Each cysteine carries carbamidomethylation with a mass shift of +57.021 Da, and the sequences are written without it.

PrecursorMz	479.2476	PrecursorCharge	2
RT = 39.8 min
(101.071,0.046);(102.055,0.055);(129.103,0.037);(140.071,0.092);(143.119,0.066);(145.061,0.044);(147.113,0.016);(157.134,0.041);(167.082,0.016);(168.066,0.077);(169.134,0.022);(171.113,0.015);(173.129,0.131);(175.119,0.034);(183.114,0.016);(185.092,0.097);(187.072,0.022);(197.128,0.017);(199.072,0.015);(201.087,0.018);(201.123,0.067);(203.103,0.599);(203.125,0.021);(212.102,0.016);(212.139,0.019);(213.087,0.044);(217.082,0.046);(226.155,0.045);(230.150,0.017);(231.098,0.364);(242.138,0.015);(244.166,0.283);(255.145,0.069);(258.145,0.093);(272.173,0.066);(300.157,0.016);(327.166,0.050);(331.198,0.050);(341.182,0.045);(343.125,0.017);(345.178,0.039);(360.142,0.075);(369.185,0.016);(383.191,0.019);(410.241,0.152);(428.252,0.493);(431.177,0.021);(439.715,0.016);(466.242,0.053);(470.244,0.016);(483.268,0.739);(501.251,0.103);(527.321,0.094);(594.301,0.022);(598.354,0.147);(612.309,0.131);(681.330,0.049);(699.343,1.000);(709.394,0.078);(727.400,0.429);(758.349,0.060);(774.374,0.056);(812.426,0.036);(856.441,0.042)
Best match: TEEAVPSPK [very strong]
Modified residues: none; Formula: C41H68N10O16; Monoisotopic mass: 956.4815 Da; Error: -0.9 ppm; Explained intensity: 49%; Backbone bonds with an ion: 8 of 8; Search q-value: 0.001; Source protein: Coatomer subunit beta' (COPB2, A0A8V1A960); Residues: 866-874; Species: Gallus gallus; Order not shown by the fragments: none
Marked peaks:
(101.071,0.046) unknown;(102.055,0.055) imm. E;(129.103,0.037) y1-H2O;(140.071,0.092) unknown;(143.119,0.066) internal AV-CO;(145.061,0.044) unknown;(147.113,0.016) y1;(157.134,0.041) unknown;(167.082,0.016) internal PS-H2O;(168.066,0.077) unknown;(169.134,0.022) internal VP-CO;(171.113,0.015) internal AV;(173.129,0.131) unknown;(175.119,0.034) unknown;(183.114,0.016) unknown;(185.092,0.097) internal PS;(187.072,0.022) unknown;(197.128,0.017) internal VP;(199.072,0.015) unknown;(201.087,0.018) internal EA;(201.123,0.067) unknown;(203.103,0.599) a2;(203.125,0.021) unknown;(212.102,0.016) unknown;(212.139,0.019) unknown;(213.087,0.044) b2-H2O;(217.082,0.046) unknown;(226.155,0.045) y2-H2O;(230.150,0.017) unknown;(231.098,0.364) b2;(242.138,0.015) unknown;(244.166,0.283) y2;(255.145,0.069) unknown;(258.145,0.093) unknown;(272.173,0.066) unknown;(300.157,0.016) internal EAV;(327.166,0.050) unknown;(331.198,0.050) y3;(341.182,0.045) unknown;(343.125,0.017) unknown;(345.178,0.039) unknown;(360.142,0.075) b3;(369.185,0.016) unknown;(383.191,0.019) unknown;(410.241,0.152) y4-H2O;(428.252,0.493) y4;(431.177,0.021) b4;(439.715,0.016) unknown;(466.242,0.053) unknown;(470.244,0.016) prec-H2O++;(483.268,0.739) unknown;(501.251,0.103) unknown;(527.321,0.094) y5;(594.301,0.022) unknown;(598.354,0.147) y6;(612.309,0.131) unknown;(681.330,0.049) unknown;(699.343,1.000) unknown;(709.394,0.078) y7-H2O;(727.400,0.429) y7;(758.349,0.060) unknown;(774.374,0.056) unknown;(812.426,0.036) unknown;(856.441,0.042) y8

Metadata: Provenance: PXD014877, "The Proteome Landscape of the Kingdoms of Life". Sample conditions: organism: Gallus gallus; fraction: high-pH fraction 7. enzyme=trypsin. MS instrument: Q Exactive | fragmentation: HCD.